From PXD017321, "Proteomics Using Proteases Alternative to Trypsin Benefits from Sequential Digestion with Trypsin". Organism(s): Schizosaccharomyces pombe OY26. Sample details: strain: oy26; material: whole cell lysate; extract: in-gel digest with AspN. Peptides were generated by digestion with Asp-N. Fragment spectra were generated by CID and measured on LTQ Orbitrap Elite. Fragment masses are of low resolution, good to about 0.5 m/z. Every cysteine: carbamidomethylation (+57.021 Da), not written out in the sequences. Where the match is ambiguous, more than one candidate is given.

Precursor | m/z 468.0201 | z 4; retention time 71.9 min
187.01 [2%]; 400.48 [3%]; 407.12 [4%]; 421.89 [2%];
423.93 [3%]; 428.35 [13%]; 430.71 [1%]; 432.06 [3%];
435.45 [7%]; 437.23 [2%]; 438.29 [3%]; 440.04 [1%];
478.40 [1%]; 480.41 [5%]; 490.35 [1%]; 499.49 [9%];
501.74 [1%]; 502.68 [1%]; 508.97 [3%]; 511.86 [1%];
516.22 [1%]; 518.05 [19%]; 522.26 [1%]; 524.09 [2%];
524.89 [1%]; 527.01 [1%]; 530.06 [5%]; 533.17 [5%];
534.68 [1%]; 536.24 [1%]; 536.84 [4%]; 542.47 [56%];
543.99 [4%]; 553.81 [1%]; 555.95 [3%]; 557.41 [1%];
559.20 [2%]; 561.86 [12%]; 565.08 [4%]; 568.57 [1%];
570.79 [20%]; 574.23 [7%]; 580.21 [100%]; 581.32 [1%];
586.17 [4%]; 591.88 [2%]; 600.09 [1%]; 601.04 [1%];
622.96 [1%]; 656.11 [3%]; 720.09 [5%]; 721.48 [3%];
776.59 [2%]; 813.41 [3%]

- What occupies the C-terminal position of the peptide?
  L/I, leucine or isoleucine.

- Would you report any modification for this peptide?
  No reportable modification.

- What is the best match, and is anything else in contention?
  GELKEILKQRYHELL, 99%

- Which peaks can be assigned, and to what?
  543.99 y8++, 721.48 y11++ +EIL, 561.86 y13+++ +LK, 428.35 b4, 499.49 b12+++, 542.47 b13+++ +E, 580.21 b14+++ +L, 518.05 y12-H2O+++

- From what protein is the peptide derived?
  Malic acid transport protein (mae1, P50537), residues 2 to 16.

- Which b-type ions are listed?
  b4, b12, b13 and b14.

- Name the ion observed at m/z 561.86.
  The ion y13+++ accounts for m/z 561.86: the last 13 residues (LKEILKQRYHELL), charge 3+.

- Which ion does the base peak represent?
  That peak, m/z 580.21, is b14+++: the first 14 residues (GELKEILKQRYHEL), charge 3+.